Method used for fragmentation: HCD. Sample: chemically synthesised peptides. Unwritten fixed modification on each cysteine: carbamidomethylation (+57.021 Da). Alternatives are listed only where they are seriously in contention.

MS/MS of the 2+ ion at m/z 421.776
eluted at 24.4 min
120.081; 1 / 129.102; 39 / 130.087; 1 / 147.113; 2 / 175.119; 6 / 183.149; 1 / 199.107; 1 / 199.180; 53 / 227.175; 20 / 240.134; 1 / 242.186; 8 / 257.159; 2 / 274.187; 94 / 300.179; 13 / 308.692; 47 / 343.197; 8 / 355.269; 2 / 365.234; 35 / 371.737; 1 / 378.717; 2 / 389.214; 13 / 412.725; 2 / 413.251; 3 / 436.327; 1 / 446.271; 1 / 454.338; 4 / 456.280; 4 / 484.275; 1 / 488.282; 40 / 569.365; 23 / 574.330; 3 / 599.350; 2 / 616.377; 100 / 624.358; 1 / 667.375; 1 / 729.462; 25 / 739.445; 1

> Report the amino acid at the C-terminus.
Arginine, written R.

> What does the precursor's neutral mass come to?
Take the m/z, subtract 1.00728, multiply what remains by 2, and you get 841.537 Da.

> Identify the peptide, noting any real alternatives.
#1 ILKVDVR (confident)

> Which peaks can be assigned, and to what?
- 175.119: y1
- 199.180: a2
- 227.175: b2
- 242.186: int LK
- 257.159: y2-NH3
- 274.187: y2
- 300.179: y5-NH3²⁺
- 308.692: y5²⁺
- 343.197: int KVD
- 355.269: b3
- 365.234: y6²⁺
- 389.214: y3
- 436.327: b4-H2O
- 454.338: b4
- 456.280: int LKVD
- 488.282: y4
- 569.365: b5
- 599.350: y5-NH3
- 616.377: y5
- 729.462: y6

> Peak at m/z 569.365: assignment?
The peak at m/z 569.365 is b5: the first 5 residues (ILKVD), charge 1+.

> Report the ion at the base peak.
m/z 616.377 is y5: the last 5 residues (KVDVR), charge 1+.